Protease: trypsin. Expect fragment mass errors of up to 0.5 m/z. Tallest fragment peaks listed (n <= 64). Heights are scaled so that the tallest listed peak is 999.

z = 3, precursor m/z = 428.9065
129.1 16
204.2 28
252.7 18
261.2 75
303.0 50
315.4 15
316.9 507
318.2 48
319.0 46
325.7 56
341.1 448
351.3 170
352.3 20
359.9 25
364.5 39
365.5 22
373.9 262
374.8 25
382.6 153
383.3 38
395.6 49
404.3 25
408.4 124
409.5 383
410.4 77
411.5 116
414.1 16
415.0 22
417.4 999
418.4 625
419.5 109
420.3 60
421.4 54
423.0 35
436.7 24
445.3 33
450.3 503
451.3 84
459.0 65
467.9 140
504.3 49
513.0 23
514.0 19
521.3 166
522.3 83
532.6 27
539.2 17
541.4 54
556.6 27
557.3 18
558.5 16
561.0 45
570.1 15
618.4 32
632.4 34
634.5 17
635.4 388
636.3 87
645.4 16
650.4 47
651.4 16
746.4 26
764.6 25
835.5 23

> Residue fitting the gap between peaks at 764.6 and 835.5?
Spacing 70.9 -> alanine (A), residue mass 71.0.

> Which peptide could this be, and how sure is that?
HLLGTQNAVFGK - near certain, 99%

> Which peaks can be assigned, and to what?
204.2 (y2); 261.2 (y5++); 316.9 (b6-H2O++); 318.2 (y6++); 325.7 (b6++); 351.3 (y3); 352.3 (y3 M+1); 373.9 (b7-H2O++ or y7-NH3++); 382.6 (b7++ or y7++); 409.5 (b8-H2O++); 450.3 (y4); 451.3 (y4 M+1); 467.9 (b9++); 521.3 (y5); 541.4 (b10++); 632.4 (b6-H2O); 635.4 (y6); 636.3 (y6 M+1); 650.4 (b6); 651.4 (b6 M+1); 764.6 (b7); 835.5 (b8)

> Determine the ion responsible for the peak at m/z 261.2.
What appears at m/z 261.2 is y5++, namely the last 5 residues (AVFGK), charge 2+.

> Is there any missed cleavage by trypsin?
Count: 0.